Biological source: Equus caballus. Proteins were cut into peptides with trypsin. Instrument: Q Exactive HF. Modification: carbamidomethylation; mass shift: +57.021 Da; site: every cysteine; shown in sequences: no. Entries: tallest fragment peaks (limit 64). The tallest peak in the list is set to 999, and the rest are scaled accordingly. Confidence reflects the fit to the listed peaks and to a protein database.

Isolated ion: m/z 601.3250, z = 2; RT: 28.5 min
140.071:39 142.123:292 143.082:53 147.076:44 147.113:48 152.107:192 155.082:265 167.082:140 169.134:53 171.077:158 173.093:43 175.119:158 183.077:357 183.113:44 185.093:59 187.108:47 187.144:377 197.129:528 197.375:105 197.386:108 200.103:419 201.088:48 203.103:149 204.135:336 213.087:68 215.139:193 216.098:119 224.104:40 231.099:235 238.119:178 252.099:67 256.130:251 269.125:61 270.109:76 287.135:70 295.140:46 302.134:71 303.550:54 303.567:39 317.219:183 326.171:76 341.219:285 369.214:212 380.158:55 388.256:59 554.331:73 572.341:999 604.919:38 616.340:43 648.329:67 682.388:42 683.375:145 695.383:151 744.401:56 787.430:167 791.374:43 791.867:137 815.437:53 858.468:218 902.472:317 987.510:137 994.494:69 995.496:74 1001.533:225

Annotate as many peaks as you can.
y1+ at 147.113 | y2+ at 204.135 | y3+ at 317.219 | y4+ at 388.256 | y6+ at 572.341 | y8+ at 787.430 | y9+ at 858.468 | y10+ at 987.510 | b2+ at 215.139 | y2-NH3+ at 187.108 | y6-H2O+ at 554.331 | y7-H2O+ at 682.388 | y7-NH3+ at 683.375 | b2-H2O+ at 197.129 | b3-H2O+ at 326.171 | a2+ at 187.144 | internal-PSA-H2O at 238.119 | internal-PSA at 256.130 | internal-ASQ-H2O at 269.125 | internal-ASQ at 287.135 | internal-TEA at 302.134 | internal-PSAI at 369.214

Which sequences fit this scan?
LTEASQPSAIGK (99%)

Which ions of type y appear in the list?
y1, y2, y3, y4, y6, y8, y9 and y10.

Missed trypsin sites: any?
Count: 0.

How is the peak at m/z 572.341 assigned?
Ion: y6+. m/z: 572.341. Corresponds to the last 6 residues (PSAIGK), charge 1+.